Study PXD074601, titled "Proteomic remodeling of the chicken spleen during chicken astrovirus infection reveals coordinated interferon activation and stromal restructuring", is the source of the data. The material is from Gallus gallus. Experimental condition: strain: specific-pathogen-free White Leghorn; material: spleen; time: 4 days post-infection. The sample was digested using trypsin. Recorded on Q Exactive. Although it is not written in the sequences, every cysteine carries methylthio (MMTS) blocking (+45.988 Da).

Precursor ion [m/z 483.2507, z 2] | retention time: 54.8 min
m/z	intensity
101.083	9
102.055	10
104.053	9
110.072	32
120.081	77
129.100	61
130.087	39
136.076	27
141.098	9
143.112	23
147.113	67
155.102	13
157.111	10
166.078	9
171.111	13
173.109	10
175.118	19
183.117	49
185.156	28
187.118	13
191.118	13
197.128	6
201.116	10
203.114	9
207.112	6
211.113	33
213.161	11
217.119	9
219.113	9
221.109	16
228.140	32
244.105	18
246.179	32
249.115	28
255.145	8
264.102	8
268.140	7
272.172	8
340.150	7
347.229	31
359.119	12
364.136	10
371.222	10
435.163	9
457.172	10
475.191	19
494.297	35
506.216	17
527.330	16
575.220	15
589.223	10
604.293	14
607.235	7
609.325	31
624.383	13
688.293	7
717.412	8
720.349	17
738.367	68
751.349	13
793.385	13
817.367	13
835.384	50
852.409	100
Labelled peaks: 147.113 y1; 246.179 y2; 347.229 y3; 494.297 y4; 609.325 y5; 738.367 y6; 852.409 y7; 130.087 y1-NH3; 720.349 y6-H2O; 835.384 y7-NH3; 340.150 b3-NH3; 359.119 int. NED; 102.055 imm. E; 120.081 imm. F
Likeliest peptide: LNEDFTVK (99%)
Elemental formula: C43H68N10O15
Error: +0.3 ppm
Measured neutral mass: 964.487 Da